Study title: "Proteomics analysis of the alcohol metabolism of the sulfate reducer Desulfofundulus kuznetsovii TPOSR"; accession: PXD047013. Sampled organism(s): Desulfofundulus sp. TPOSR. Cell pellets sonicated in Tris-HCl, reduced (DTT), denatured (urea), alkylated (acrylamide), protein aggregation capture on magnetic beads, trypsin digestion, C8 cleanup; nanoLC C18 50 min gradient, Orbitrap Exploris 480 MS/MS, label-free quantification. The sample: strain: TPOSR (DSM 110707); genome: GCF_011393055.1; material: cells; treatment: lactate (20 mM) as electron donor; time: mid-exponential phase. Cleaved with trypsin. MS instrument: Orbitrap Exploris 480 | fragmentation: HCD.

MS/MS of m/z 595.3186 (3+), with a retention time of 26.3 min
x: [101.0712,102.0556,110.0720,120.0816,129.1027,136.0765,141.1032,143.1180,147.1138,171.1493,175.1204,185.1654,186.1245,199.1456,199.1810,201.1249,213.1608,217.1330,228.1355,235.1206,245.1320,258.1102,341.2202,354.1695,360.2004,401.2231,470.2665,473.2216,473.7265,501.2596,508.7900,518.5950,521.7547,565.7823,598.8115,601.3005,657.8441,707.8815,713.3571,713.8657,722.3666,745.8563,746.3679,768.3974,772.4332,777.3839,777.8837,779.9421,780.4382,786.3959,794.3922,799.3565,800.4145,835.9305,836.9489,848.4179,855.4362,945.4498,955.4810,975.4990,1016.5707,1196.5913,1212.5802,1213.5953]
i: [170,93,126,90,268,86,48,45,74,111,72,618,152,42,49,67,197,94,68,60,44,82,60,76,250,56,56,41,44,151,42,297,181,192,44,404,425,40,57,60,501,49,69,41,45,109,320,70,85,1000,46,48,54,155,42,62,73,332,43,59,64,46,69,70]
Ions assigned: 175.1204 y1, 360.2004 y3, 401.2231 y7++, 501.2596 y9++, 565.7823 y10++, 601.3005 y11++, 657.8441 y12++, 722.3666 y13++, 786.3959 y14++, 835.9305 y15++, 213.1608 b2, 341.2202 b3, 470.2665 b4, 713.3571 y13-H2O++, 777.3839 y14-H2O++, 777.8837 y14-NH3++, 768.3974 b14-NH3++, 185.1654 a2, 228.1355 internal-VQ, 258.1102 internal-QE, 101.0712 immonium Q, 102.0556 immonium E
Ranked matches:
#1 LVQELAEAERIGDQGR | 99%
PTMs: none | Elemental formula: C74H126N24O27 | Calculated monoisotopic mass: 1782.9224 Da | Bonds covered: 10 of 15 | Source protein: DNA primase (dnaG, A0A1M6A5H1) | Order not fixed by the main ion series: A8-E9, R10-D13, Q14-G15